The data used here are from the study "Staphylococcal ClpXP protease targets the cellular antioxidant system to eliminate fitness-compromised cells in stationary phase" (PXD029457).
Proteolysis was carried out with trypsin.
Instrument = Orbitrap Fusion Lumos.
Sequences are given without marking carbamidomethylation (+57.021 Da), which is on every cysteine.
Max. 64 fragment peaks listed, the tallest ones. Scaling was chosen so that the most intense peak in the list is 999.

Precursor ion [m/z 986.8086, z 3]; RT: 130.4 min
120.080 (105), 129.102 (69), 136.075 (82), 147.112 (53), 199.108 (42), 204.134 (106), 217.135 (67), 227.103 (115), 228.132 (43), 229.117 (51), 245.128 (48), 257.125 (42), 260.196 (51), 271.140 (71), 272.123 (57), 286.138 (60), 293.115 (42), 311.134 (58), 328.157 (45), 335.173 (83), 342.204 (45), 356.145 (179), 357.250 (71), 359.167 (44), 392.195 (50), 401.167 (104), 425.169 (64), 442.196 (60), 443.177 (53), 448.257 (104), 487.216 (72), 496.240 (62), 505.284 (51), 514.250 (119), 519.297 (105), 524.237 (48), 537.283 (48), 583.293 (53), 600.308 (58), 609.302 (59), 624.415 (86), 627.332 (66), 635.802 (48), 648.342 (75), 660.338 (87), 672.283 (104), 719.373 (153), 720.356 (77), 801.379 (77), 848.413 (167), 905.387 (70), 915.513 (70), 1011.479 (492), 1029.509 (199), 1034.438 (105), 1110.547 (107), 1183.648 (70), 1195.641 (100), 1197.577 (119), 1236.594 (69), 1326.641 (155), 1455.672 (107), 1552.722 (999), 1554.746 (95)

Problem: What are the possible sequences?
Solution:
* SENGVISNPFFLTPEESVYEAEALMGK (confident, 99%)

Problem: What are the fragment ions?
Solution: 120.080 = Imm-F | 129.102 = y1-H2O | 136.075 = Imm-Y | 147.112 = y1 | 199.108 = internal TP | 204.134 = y2 | 217.135 = internal PF-CO | 227.103 = internal PE | 245.128 = internal PF | 271.140 = internal NGV | 272.123 = internal AEA | 293.115 = internal YE | 335.173 = y3 | 356.145 = internal PEE | 392.195 = internal PFF | 401.167 = internal EAEA | 443.177 = internal PEES | 448.257 = y4 | 487.216 = b5 | 505.284 = internal PFFL | 519.297 = y5 | 600.308 = b6 | 648.342 = y6 | 719.373 = y7 | 801.379 = b8 | 848.413 = y8 | 1011.479 = y9 | 1110.547 = y10 | 1197.577 = y11 | 1236.594 = y22++ | 1326.641 = y12 | 1455.672 = y13 | 1552.722 = y14

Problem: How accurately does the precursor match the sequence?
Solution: By calculation the m/z is 986.8074, which means an error of +1.2 ppm.

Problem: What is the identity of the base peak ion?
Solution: The signal at m/z 1552.722 is annotated y14: the last 14 residues (PEESVYEAEALMGK), charge 1+.